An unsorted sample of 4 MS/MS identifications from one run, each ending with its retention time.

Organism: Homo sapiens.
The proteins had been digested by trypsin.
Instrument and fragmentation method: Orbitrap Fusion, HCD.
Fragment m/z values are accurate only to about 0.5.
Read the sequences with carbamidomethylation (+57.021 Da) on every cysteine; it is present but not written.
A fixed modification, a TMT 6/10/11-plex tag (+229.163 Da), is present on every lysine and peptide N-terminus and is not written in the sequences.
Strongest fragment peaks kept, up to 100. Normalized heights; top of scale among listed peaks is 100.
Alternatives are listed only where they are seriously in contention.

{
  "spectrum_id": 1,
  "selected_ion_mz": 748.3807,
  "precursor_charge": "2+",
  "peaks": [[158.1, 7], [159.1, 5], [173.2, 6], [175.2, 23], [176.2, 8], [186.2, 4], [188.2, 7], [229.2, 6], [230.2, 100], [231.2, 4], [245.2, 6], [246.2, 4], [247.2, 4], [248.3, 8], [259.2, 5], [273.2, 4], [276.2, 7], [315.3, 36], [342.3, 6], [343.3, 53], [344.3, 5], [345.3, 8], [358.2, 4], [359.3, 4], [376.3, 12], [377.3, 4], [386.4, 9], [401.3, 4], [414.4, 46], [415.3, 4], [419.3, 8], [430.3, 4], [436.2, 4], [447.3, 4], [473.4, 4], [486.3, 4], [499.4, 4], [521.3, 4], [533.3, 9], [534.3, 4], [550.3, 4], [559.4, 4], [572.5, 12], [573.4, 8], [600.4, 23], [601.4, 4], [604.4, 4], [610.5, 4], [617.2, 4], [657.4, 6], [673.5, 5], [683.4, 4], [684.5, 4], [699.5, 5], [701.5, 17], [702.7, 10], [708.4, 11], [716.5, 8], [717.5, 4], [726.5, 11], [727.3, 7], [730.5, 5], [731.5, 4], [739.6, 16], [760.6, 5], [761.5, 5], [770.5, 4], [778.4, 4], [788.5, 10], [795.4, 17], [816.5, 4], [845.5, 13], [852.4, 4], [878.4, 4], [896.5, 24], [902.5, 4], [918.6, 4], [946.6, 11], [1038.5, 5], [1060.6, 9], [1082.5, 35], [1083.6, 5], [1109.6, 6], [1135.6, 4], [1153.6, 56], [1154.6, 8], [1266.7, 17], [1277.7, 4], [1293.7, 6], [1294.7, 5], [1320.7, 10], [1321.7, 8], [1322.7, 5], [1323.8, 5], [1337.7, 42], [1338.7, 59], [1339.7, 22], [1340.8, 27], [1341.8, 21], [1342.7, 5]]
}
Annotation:
  1153.6 y10
  343.3 b1
  414.4 b2
  315.3 a1
  1082.5 y9
  896.5 y8
  175.2 y1
  600.4 b3
  795.4 y7
  701.5 b4
  739.6 prec-H2O++
  845.5 b6
  572.5 a3
  946.6 b7
  708.4 y6
  702.7 b4 isotope
  788.5 b5
  386.4 a2
  1060.6 b8
  533.3 y4-NH3
  1321.7 b10
  1154.6 y10 isotope
  419.3 y3-NH3
  158.1 y1-NH3
  276.2 y2
  1293.7 a10
  760.6 a5
  673.5 a4
  1083.6 y9 isotope
  1322.7 b10 isotope
  415.3 b2 isotope
  770.5 b5-H2O
  601.4 b3 isotope
  550.3 y4
  683.4 b4-H2O
  778.4 y7-NH3
  436.2 y3
  878.4 y8-H2O
  918.6 a7
  1135.6 y10-H2O
Plausible peptides:
1. LAWTSGTNCTR | 99%
Recorded at 38.5 min

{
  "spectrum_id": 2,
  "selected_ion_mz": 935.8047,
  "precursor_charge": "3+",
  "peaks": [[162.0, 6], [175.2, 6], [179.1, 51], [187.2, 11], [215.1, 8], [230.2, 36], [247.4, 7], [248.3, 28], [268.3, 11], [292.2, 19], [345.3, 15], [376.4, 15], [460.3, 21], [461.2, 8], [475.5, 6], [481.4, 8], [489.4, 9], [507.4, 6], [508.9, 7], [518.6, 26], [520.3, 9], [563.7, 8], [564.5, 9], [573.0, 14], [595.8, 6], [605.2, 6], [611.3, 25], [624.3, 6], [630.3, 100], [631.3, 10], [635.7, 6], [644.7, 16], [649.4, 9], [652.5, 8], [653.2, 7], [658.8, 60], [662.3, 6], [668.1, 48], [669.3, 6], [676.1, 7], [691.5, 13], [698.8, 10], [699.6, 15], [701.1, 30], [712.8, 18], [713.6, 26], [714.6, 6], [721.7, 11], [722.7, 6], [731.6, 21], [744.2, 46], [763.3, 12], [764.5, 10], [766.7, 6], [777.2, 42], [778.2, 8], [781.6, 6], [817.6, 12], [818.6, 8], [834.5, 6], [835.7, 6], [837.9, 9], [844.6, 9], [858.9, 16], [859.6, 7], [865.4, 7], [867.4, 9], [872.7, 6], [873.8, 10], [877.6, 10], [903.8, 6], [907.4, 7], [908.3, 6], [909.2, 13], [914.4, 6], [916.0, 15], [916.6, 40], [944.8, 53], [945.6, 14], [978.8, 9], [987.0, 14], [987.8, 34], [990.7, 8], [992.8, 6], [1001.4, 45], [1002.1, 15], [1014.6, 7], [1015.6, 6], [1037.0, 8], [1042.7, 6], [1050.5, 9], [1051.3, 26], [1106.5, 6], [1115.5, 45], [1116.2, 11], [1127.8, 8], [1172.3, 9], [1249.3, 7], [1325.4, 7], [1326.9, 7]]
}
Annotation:
  630.3 b12+++
  944.8 b12++
  179.1 y1
  668.1 b13+++
  744.2 b15+++
  1115.5 b15++
  1001.4 b13++
  777.2 b9++
  701.1 b14+++
  611.3 b11+++
  460.3 b2
  292.2 y2
  712.8 b8++
  644.7 b7++
  858.9 b10++
  345.3 b1
  916.0 b11++
  817.6 b3
  564.5 b6++
  1050.5 b14++
  461.2 b2 isotope
  1127.8 b6
  818.6 b3 isotope
  914.4 b4
  507.4 b5++
Plausible peptides:
1. DDKPVNCHQYDGLVELATIC | 99%
Recorded at 90.4 min

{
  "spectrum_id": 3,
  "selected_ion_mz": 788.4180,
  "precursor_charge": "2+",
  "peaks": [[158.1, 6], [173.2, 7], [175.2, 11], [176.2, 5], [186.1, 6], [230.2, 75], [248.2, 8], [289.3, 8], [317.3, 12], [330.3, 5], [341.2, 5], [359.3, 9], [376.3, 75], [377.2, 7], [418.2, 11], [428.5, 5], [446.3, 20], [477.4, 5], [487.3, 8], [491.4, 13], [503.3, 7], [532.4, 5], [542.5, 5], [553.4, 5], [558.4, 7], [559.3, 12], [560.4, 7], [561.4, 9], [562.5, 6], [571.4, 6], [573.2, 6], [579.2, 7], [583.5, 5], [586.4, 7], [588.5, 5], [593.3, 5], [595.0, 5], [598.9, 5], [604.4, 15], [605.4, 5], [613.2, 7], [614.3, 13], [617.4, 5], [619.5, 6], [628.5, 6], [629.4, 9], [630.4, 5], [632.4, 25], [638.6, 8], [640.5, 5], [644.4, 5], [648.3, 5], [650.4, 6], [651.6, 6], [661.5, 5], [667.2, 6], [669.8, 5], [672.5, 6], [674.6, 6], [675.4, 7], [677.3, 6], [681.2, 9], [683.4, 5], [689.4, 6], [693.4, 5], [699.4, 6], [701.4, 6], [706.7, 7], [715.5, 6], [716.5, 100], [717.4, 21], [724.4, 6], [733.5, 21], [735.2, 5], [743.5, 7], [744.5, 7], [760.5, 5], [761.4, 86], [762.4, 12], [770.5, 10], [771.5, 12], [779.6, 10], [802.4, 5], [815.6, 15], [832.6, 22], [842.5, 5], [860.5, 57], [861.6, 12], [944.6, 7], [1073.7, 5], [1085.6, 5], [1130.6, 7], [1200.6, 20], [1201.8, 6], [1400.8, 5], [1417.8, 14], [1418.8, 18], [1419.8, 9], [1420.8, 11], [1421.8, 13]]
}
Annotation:
  716.5 y4
  761.4 b5
  376.3 y1
  860.5 b6
  632.4 b4
  717.4 y4 isotope
  1200.6 b9
  446.3 b2
  604.4 a4
  815.6 y5
  491.4 y2
  614.3 b4-H2O
  861.6 b6 isotope
  317.3 b1
  762.4 b5 isotope
  418.2 a2
  779.6 prec-H2O++
  359.3 y1-NH3
  289.3 a1
  503.3 b3
  1130.6 y8
  743.5 b5-H2O
  377.2 y1 isotope
  944.6 y6
  699.4 y4-NH3
  1201.8 b9 isotope
  619.5 y3
  1085.6 b8
  842.5 b6-H2O
  1073.7 y7
Plausible peptides:
1. SEGEEVPQDK | 99%
Recorded at 18.7 min

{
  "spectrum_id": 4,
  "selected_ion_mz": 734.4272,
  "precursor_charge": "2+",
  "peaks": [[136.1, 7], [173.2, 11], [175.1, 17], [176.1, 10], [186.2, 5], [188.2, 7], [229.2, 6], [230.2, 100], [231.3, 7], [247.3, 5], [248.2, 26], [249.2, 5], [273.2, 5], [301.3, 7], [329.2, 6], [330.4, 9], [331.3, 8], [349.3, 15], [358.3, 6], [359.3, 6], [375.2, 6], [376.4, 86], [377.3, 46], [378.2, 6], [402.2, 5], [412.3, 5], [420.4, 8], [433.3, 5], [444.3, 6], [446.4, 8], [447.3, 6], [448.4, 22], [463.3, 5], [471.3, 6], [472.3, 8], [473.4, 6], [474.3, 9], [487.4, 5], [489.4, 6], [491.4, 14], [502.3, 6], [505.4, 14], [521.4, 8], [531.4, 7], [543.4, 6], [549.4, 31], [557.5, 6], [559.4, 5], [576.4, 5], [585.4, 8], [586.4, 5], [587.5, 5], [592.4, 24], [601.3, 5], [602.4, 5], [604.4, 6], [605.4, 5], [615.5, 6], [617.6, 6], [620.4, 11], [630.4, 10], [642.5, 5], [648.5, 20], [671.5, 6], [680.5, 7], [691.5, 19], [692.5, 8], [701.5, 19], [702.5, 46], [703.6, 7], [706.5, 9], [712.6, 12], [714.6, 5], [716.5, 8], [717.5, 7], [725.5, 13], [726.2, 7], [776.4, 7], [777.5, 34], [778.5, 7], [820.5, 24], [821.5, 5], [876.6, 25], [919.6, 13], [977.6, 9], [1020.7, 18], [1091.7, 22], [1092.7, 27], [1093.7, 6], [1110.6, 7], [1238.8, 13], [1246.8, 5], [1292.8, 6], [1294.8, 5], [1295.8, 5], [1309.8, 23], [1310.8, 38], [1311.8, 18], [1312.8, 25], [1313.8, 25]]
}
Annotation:
  376.4 y1
  777.5 b5
  549.4 b3
  1092.7 b8
  876.6 b6
  820.5 y5
  592.4 y3
  448.4 b2
  1091.7 y8
  648.5 b4
  691.5 y4
  1020.7 y7
  349.3 a1
  491.4 y2
  919.6 y6
  725.5 prec-H2O++
  620.4 a4
  630.4 b4-H2O
  977.6 b7
  474.3 y2-NH3
  692.5 y4 isotope
  420.4 a2
  521.4 a3
  778.5 b5 isotope
  531.4 b3-H2O
  359.3 y1-NH3
  358.3 y1-H2O
  1093.7 b8 isotope
  821.5 y5 isotope
Plausible peptides:
1. FATVEVTDK | 99%
Recorded at 57.5 min